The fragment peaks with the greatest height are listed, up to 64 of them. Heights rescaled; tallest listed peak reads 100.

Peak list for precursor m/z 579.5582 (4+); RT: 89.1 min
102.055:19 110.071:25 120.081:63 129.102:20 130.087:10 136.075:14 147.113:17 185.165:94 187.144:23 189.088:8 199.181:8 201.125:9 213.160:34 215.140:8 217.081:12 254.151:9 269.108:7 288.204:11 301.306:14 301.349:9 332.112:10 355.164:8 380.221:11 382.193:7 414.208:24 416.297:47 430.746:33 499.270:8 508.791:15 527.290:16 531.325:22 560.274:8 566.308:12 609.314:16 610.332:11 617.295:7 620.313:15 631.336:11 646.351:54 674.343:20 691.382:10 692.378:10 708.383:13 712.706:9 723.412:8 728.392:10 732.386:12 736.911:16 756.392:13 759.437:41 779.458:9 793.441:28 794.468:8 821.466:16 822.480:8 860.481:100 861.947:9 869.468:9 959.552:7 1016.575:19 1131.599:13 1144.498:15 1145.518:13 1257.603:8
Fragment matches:
* 147.113 = y1
* 416.297 = y3
* 531.325 = y4
* 646.351 = y5
* 759.437 = y6
* 380.221 = y6^2
* 860.481 = y7
* 430.746 = y7^2
* 959.552 = y8
* 1016.575 = y9
* 508.791 = y9^2
* 1131.599 = y10
* 566.308 = y10^2
* 674.343 = y12^2
* 620.313 = y17^3
* 213.160 = b2
* 708.383 = b7
* 821.466 = b8
* 129.102 = y1-H2O
* 130.087 = y1-NH3
* 185.165 = a2
* 187.144 = internal TL-CO
* 189.088 = internal SE-CO
* 201.125 = internal VT
* 215.140 = internal TL
* 217.081 = internal SE
* 269.108 = internal MH
* 382.193 = internal IMH
* 102.055 = immonium E
* 110.071 = immonium H
* 120.081 = immonium F
Rank 1: VLIMHGGLFSEDGVTLDDIRK
Estimated confidence: firm
Modifications: none
Molecular formula: C102H167N27O32S
Precursor error: +2.0 ppm
Bonds covered: 14 of 20
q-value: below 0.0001
Protein match: Serine/threonine-protein phosphatase 5 (Ppp5c, Q60676)
Taxon: Mus musculus
Precursor neutral mass: 2314.204 Da
Order not shown by the fragments: V1-L2, I3-M4, H5-G7, S10-E11, I19-R20

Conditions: Sample species: Mus musculus. The peptides come from proteins digested with trypsin. MS instrument: Q Exactive HF | fragmentation: HCD.